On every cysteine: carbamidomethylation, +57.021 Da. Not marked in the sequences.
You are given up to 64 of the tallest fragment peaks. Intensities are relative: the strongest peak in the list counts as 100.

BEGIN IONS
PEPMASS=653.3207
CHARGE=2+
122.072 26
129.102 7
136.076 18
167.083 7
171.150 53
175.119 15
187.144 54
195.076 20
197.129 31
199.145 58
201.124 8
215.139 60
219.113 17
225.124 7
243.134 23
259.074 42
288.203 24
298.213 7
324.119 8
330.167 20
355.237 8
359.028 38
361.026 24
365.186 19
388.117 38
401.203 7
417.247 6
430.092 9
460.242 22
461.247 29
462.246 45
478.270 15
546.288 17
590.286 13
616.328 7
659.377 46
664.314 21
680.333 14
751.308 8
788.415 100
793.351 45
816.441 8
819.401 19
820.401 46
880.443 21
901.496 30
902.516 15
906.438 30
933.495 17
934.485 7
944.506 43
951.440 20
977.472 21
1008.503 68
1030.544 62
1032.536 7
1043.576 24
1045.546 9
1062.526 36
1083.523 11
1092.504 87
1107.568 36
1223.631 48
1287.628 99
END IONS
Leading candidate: QM(ox)EIELEELR (confidence 0.99)
Mods: oxidation on M2
Formula: C54H92N14O21S
Calculated mass: 1304.6282 Da
Precursor error: -1.0 ppm
Intensity explained: 21%
Residues the ladder does not order: Q1-M2
Fragment matches: 175.119 = y_1, 259.074 = b_2-NH3, 288.203 = y_2, 388.117 = b_3-NH3, 417.247 = y_3, 546.288 = y_4, 659.377 = y_5, 788.415 = y_6, 901.496 = y_7, 1030.544 = y_8

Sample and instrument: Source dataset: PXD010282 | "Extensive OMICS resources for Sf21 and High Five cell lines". Organisms in this study: Spodoptera frugiperda and Trichoplusia ni. Enzymatic digestion was performed using trypsin. The peak lists were processed by MaxQuant, which moves fragments of known charge to their 1+ m/z.